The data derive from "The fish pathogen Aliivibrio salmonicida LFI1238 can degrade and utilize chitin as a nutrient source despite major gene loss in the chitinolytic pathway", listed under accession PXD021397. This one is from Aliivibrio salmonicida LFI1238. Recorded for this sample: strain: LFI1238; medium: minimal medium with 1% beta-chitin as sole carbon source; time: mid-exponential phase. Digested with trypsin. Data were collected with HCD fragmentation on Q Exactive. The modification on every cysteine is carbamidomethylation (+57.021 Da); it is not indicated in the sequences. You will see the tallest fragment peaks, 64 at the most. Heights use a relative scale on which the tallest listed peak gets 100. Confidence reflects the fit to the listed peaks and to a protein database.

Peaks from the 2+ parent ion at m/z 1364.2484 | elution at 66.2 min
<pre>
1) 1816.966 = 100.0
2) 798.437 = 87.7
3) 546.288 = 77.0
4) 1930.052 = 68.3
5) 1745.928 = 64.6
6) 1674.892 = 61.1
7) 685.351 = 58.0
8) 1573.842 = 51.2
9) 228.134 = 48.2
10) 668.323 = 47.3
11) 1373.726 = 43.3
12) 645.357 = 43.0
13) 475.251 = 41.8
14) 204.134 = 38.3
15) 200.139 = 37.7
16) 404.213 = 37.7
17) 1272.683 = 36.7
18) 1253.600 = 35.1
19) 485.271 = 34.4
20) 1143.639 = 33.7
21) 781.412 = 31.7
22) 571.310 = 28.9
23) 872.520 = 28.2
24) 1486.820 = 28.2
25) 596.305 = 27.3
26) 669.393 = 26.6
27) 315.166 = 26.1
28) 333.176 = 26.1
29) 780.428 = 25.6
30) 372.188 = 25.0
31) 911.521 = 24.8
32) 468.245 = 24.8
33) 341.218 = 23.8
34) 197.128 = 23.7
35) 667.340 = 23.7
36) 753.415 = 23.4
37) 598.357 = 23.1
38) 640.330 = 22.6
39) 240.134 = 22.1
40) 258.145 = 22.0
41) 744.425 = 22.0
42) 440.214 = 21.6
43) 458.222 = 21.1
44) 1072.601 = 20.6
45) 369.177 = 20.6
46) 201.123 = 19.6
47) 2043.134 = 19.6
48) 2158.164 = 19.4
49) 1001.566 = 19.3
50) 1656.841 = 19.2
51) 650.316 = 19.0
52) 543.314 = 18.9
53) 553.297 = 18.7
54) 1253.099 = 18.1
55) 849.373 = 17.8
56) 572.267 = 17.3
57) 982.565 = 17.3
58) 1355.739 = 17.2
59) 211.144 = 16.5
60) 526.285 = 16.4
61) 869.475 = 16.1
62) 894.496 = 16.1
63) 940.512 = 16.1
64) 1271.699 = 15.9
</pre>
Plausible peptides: {"LAESGLNIIAATSLTEAAEKVVAAAEGK": "99%"}
Modifications: none
Calculated mass: 2726.4702 Da
Cleavages seen: 22 of 27
Organism: Aliivibrio salmonicida
Neutral mass: 2726.482 Da
Peaks accounted for:
* 200.139 = internal LN-CO
* 201.123 = internal SL
* 204.134 = y2
* 228.134 = internal LN
* 240.134 = internal EK-H2O
* 258.145 = internal EK
* 315.166 = y3-H2O
* 333.176 = y3
* 341.218 = internal LNI
* 372.188 = internal SGLN
* 404.213 = y4
* 440.214 = b5-H2O
* 458.222 = b5
* 475.251 = y5
* 543.314 = a6
* 546.288 = y6
* 553.297 = b6-H2O
* 571.310 = b6
* 645.357 = y7
* 667.340 = b7-H2O
* 668.323 = b7-NH3
* 685.351 = b7
* 744.425 = y8
* 780.428 = b8-H2O
* 781.412 = b8-NH3
* 798.437 = b8
* 872.520 = y9
* 894.496 = b9-NH3
* 911.521 = b9
* 982.565 = b10
* 1001.566 = y10
* 1072.601 = y11
* 1143.639 = y12
* 1272.683 = y13
* 1355.739 = prec-NH3++
* 1373.726 = y14
* 1486.820 = y15
* 1573.842 = y16
* 1674.892 = y17
* 1745.928 = y18
* 1816.966 = y19
* 1930.052 = y20
* 2043.134 = y21